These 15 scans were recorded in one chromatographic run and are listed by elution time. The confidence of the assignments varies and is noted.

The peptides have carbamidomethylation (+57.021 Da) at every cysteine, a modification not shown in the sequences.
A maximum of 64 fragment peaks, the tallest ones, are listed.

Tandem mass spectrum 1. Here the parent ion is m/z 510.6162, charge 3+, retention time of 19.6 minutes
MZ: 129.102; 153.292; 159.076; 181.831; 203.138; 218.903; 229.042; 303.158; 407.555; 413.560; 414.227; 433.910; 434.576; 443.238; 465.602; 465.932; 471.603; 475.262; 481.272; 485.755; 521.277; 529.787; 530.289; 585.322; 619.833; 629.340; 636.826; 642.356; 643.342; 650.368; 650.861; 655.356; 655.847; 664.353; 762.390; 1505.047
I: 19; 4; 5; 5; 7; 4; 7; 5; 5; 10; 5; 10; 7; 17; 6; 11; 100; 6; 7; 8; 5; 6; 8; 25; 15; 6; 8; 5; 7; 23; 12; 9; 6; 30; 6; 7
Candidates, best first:
1) KERRAAEEAKSAIA - fairly high, 90%
Peak identities:
m/z 664.353: b12^2+
m/z 585.322: b10^2+
m/z 619.833: b11-H2O^2+
m/z 655.356: b12-H2O^2+
m/z 485.755: b8^2+
m/z 203.138: y2
m/z 655.847: b12-NH3^2+
m/z 521.277: b9^2+

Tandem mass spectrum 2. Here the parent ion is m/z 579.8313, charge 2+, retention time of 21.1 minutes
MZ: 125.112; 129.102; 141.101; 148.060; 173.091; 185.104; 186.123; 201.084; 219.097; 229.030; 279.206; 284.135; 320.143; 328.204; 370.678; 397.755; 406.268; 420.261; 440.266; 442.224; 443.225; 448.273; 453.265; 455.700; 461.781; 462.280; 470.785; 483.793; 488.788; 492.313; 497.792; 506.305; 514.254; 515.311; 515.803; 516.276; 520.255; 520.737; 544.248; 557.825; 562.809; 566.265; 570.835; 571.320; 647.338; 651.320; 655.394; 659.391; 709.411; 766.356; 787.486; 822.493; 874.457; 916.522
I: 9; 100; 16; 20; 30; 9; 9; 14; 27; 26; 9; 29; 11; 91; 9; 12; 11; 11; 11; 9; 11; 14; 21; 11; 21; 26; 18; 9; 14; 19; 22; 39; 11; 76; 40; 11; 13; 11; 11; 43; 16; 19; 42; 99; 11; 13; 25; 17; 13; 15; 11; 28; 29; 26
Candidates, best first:
1) KRVRDALTAE - fairly high, 90%
Peak identities:
m/z 571.320: prec-NH3^2+
m/z 328.204: b5^2+
m/z 570.835: prec-H2O^2+
m/z 506.305: b9^2+
m/z 173.091: internal-TA
m/z 874.457: y8
m/z 822.493: b7-NH3
m/z 219.097: y2
m/z 462.280: b8-NH3^2+
m/z 655.394: b5
m/z 497.792: b9-NH3^2+
m/z 461.781: b8-H2O^2+
m/z 148.060: y1
m/z 470.785: b8^2+
m/z 201.084: y2-H2O
m/z 709.411: b6-NH3
m/z 420.261: b7^2+
m/z 320.143: y3

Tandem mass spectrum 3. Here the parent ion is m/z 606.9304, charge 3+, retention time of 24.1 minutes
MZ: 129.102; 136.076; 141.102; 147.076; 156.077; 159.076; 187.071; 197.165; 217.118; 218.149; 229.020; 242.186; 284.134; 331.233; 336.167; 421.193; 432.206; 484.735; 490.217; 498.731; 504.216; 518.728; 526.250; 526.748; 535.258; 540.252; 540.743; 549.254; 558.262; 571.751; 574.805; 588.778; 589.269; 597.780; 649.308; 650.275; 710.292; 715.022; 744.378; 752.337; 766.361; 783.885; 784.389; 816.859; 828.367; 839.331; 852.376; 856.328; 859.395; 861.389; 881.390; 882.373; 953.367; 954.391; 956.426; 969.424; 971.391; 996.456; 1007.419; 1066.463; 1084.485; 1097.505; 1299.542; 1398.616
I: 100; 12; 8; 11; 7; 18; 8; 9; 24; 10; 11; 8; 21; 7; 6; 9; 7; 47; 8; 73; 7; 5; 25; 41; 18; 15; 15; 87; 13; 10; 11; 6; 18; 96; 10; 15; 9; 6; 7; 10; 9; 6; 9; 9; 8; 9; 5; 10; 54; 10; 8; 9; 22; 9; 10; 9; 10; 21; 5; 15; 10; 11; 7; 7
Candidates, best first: no confident match

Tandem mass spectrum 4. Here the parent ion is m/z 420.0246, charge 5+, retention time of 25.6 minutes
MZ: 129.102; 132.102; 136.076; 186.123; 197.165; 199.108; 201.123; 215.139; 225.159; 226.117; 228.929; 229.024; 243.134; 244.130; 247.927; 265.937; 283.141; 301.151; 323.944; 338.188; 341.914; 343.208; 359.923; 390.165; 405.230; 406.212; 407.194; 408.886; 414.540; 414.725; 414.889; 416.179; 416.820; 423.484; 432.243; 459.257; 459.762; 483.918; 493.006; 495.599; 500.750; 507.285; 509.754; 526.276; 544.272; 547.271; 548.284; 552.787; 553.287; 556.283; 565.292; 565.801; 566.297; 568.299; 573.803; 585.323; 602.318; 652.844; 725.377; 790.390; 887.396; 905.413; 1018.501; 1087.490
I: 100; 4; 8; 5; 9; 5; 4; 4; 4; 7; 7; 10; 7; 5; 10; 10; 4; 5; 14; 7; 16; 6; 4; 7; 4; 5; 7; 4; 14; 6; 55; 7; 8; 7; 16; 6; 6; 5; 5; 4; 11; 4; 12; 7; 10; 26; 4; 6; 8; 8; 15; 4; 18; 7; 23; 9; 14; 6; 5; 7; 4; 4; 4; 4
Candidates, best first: unknown

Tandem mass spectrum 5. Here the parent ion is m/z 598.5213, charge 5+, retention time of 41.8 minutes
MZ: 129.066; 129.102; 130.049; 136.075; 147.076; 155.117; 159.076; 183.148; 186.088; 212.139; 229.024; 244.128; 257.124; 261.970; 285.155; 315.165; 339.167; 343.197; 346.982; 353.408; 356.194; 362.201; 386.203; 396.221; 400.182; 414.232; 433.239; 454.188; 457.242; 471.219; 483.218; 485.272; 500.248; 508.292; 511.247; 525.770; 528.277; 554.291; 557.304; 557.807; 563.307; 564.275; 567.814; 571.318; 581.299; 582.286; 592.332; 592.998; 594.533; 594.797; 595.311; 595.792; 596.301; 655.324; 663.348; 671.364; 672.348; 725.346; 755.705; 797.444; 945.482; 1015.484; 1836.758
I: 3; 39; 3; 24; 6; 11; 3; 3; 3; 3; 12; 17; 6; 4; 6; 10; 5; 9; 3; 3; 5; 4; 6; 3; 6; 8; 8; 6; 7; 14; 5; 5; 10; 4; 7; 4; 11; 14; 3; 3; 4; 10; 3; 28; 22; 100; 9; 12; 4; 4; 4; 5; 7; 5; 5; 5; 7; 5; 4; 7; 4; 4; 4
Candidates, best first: unassigned

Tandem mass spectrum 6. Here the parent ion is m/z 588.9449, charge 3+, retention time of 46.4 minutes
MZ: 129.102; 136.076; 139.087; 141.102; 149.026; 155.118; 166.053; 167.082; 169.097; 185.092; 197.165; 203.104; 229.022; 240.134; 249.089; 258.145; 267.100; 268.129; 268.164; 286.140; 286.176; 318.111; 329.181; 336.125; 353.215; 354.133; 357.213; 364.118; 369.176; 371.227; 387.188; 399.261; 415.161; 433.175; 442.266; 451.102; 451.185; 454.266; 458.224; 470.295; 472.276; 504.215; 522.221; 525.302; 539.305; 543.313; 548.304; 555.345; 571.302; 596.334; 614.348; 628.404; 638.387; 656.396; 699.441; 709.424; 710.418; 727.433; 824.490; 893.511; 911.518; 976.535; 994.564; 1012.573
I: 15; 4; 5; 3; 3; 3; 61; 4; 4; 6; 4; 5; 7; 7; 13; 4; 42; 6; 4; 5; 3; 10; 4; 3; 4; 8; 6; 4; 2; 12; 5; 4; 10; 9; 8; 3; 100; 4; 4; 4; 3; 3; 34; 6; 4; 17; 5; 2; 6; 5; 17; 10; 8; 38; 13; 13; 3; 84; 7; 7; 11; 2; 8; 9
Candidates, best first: no confident match
Several fragments fit a peptide of similar m/z: KEITALAPSTM[+15.9949] [z=2] - y1 166.053, b2 258.145, y2 267.100, y3 354.133, b3 371.227, y4 451.185, b4 472.276, y5 522.221, b5 543.313, b6 656.396, b7 727.433, b8 824.490, b9 911.518, b10 1012.573

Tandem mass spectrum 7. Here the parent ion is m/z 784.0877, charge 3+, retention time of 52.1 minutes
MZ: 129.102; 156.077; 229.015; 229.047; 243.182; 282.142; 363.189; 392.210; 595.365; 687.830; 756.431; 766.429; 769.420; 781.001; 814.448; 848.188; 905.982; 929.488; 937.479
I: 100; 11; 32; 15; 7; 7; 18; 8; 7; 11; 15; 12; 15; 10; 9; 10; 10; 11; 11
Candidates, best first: not identified

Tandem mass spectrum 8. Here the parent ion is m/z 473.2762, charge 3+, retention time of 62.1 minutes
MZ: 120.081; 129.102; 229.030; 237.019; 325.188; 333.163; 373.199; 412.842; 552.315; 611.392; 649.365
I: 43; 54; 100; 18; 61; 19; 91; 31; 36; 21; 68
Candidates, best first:
1) KNILAAASPYIRT - fairly high, 90%
Peak identities:
m/z 649.365: y5
m/z 325.188: y5^2+
m/z 552.315: y4
m/z 611.392: b6

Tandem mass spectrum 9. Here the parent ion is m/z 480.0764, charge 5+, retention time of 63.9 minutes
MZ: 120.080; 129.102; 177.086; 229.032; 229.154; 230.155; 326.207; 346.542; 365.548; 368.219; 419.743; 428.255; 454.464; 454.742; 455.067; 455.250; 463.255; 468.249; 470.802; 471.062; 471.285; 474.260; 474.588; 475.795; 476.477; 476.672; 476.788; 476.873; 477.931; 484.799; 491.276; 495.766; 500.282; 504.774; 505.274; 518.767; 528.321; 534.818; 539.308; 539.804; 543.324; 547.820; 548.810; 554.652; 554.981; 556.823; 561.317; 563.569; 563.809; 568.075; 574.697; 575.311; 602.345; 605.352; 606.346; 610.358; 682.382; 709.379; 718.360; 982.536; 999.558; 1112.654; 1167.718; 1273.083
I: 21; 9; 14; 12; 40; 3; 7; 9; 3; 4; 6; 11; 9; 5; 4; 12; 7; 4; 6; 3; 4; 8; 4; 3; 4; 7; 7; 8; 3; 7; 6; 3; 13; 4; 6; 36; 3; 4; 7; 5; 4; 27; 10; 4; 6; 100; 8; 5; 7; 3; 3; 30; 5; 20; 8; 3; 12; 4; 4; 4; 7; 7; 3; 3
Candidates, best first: unassigned

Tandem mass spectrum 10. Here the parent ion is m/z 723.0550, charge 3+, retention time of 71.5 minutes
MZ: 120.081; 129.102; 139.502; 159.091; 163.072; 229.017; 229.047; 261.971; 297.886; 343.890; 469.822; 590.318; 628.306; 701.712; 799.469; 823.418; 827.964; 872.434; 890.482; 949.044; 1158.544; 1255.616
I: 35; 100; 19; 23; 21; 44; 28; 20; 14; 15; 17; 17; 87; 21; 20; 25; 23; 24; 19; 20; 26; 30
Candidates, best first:
1) KTLLQQSLPPESQQVRWE - low, 60%
Peak identities:
m/z 628.306: y10^2+
m/z 1255.616: y10
m/z 1158.544: y9
m/z 159.091: imm(W)
m/z 799.469: b7

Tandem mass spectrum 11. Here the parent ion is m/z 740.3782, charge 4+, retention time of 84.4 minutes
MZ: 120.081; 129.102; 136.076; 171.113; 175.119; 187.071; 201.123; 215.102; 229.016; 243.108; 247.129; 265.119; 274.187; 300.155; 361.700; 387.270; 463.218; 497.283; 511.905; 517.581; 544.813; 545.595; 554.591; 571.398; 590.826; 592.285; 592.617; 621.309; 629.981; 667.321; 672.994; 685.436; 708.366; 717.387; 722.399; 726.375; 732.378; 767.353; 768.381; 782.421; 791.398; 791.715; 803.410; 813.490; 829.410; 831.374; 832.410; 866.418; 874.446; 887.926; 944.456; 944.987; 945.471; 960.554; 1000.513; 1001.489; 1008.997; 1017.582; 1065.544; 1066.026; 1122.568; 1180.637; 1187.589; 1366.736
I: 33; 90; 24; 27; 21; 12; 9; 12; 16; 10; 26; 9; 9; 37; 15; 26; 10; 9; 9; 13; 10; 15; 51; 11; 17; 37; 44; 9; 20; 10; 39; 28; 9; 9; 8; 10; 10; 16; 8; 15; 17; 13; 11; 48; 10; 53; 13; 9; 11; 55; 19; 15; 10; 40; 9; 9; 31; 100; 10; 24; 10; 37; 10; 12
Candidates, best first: unassigned

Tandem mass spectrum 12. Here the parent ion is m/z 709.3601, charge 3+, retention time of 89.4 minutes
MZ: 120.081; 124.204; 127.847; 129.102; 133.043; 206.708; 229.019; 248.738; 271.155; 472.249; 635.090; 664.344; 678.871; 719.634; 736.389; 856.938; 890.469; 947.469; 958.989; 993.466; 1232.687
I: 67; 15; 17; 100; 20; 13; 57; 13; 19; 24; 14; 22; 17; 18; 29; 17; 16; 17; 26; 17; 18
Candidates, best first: not identified

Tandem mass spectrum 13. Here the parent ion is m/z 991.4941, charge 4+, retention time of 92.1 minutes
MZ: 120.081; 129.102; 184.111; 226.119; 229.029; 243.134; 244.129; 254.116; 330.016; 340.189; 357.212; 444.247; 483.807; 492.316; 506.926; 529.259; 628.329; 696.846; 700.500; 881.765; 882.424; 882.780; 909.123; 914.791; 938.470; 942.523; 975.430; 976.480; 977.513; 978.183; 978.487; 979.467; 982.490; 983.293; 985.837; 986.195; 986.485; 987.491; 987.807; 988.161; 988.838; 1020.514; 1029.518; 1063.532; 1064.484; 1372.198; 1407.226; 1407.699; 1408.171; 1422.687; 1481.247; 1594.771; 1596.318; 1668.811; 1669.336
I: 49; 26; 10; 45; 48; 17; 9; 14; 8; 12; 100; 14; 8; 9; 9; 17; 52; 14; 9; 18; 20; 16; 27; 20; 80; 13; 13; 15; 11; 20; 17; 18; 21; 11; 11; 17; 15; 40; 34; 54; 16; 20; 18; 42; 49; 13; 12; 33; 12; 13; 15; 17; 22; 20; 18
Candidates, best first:
1) KGNIELASSEPQHFTTTVTRCSPTVAFVEFPSSPQL - fairly high, 90%
Peak identities:
m/z 357.212: y3
m/z 938.470: b26^3+
m/z 628.329: y6
m/z 120.081: imm(F)
m/z 226.119: internal-PQ
m/z 1063.532: b29^3+
m/z 987.491: b27^3+
m/z 914.791: b25^3+
m/z 1020.514: b28^3+
m/z 881.765: b24^3+
m/z 1029.518: b10
m/z 243.134: y2-NH3
m/z 1594.771: b29^2+
m/z 986.485: y9-NH3
m/z 444.247: y4
m/z 1407.226: b26^2+
m/z 340.189: y3-NH3

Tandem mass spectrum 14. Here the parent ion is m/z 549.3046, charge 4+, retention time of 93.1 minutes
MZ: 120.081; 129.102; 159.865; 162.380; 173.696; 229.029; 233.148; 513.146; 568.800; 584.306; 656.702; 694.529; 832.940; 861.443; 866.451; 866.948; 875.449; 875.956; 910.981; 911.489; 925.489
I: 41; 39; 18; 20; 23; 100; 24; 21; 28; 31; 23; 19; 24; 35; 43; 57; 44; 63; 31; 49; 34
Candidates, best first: no confident match

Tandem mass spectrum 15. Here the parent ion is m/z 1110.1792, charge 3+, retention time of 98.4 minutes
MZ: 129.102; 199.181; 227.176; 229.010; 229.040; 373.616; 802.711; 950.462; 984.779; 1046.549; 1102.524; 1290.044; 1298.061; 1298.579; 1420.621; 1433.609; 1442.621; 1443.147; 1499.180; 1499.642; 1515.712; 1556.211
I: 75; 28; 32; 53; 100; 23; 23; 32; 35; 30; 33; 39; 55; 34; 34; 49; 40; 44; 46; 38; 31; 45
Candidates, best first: unknown

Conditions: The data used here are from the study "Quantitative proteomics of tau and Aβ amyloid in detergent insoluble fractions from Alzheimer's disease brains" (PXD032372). Sample origin: Homo sapiens. Sample conditions: material: frontal cortex; clinical group: Alzheimer's disease. Digestion protease: Lys-N. Instrument: Orbitrap Eclipse (fragmentation by HCD).